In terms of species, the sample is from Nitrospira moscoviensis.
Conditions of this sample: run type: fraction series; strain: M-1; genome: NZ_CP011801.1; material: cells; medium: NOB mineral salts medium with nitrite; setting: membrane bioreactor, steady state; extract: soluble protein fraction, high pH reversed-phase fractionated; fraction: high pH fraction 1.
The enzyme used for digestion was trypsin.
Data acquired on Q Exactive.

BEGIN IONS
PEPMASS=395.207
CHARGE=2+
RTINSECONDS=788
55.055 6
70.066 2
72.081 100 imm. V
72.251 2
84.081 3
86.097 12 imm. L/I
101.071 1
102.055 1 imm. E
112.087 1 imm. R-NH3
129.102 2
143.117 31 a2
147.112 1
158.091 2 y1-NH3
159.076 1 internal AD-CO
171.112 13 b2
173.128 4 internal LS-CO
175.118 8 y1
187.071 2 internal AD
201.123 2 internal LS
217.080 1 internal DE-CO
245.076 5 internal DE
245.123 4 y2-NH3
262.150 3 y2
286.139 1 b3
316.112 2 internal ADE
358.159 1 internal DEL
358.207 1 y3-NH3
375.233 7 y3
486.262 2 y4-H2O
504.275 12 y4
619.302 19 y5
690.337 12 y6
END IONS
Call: VADELSR 99%
Monoisotopic mass: 788.4028 Da
Cleavages seen: 6 of 6
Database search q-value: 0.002
Protein match: 6-phosphogluconate dehydrogenase (NITMOv2_4818, A0A0K2GJS0)
Location: 78-84
Organism: Nitrospira moscoviensis
Measured neutral mass: 788.399 Da
Order not fixed by the main ion series: none